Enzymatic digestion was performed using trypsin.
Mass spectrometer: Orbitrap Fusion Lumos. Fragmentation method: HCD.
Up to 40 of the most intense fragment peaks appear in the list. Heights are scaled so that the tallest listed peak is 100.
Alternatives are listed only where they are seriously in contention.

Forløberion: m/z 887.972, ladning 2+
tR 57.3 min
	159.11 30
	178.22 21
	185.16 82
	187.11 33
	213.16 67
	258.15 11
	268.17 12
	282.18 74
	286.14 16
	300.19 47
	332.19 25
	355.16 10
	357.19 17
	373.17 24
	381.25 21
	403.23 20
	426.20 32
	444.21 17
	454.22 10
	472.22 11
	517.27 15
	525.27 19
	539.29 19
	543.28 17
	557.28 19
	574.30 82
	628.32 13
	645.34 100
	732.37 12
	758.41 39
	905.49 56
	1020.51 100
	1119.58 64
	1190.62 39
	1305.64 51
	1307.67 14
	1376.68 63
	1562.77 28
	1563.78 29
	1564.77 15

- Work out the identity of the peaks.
  internal-VS-CO	159.11
a2	185.16
internal-VS	187.11
b2	213.16
b3-H2O	282.18
internal-VAD	286.14
b3	300.19
y3	332.19
internal-SVAD	373.17
b4-H2O	381.25
y4	403.23
y5	517.27
y6	574.30
y7-NH3	628.32
y7	645.34
y8	758.41
y9	905.49
y10	1020.51
y11	1119.58
y12	1190.62
y13	1305.64
y14	1376.68
y16	1562.77
y16+i	1563.78

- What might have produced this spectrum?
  {"IVSVADAVDFIAGNANAK": "99%"}

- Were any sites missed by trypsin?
  Count: 0.

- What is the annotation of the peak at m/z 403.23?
  Identity of m/z 403.23: y4 - the last 4 residues (ANAK), charge 1+.

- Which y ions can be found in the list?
  y3, y4, y5, y6, y7, y8, y9, y10, y11, y12, y13, y14 and y16.

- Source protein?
  Uncharacterized protein (I4F81_008804, A0ACC3C8I0, Pyropia yezoensis), residues 163 to 180.